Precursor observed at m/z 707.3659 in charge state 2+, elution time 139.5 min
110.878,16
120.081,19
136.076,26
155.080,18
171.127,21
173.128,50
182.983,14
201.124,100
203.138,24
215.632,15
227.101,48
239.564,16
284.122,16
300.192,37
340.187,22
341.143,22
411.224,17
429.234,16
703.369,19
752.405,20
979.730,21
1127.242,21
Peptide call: TVVLADGSGAGGPELA
Confidence: 90%
PTMs: none; Formula: C60H100N16O23; Theoretical neutral mass: 1412.7147 Da; Precursor error: +1.8 ppm; Cleavages seen: 4 of 15; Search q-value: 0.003; Source protein: Serpin domain-containing protein (LOC112293975, A0A2K1L3A3); Position in protein: 79-94; Taxon: Physcomitrium patens; Observed mass: 1412.717 Da; Cleavage: one end was not made by the enzyme; Residues whose order the peaks leave open: T1-V2, L4-G12, P13-E14, L15-A16
Explained peaks:
mz,ion
155.08,internal GP
173.13,a2+
201.12,b2+
203.14,y2+
227.10,internal PE
284.12,internal GPE
300.19,b3+
340.19,internal PEL
341.14,internal GGPE
411.22,y4-H2O+
429.23,y4+

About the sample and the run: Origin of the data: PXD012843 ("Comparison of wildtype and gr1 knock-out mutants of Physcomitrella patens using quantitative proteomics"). The sample was sourced from Physcomitrium patens. The sample: material: protonema; treatment: high light; time: 1 h; mixed genotypes: wild type background (plastid roGFP2 sensor line) and gr1 knockout. The protease here was trypsin. For these measurements the instrument was Q Exactive and fragmentation was done by HCD.